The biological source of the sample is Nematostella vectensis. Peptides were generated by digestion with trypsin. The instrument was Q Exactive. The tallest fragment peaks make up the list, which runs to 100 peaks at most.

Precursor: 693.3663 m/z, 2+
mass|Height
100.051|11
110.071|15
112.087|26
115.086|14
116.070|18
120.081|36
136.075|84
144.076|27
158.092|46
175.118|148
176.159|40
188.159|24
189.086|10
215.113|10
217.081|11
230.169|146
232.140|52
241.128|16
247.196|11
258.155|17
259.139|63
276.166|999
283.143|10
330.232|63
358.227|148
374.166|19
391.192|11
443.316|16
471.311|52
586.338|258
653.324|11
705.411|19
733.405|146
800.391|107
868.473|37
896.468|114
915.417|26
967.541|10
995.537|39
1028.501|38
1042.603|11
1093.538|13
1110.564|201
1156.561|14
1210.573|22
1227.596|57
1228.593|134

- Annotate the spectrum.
  175.118 (y1+ +R); 276.166 (y2+ +T); 391.192 (y3+ +D); 653.324 (y5+ +YV); 800.391 (y6+ +F); 915.417 (y7+ +D); 1028.501 (y8+ +L); 358.227 (b1+ +[TMT6plex]-Q); 471.311 (b2+ +L); 586.338 (b3+ +D); 733.405 (b4+ +F); 896.468 (b5+ +Y); 995.537 (b6+ +V); 1110.564 (b7+ +D); 158.092 (y1-NH3+); 258.155 (y2-H2O+); 259.139 (y2-NH3+); 374.166 (y3-NH3+); 1093.538 (b7-NH3+); 330.232 (a1+); 443.316 (a2+); 705.411 (a4+); 868.473 (a5+); 967.541 (a6+); 189.086 (internal-DT-CO); 217.081 (internal-DT); 112.087 (immonium R-NH3); 120.081 (immonium F); 136.075 (immonium Y); 230.169 (tag ion)

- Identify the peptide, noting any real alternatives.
  [TMT6plex]-QLDFYVDTR 99%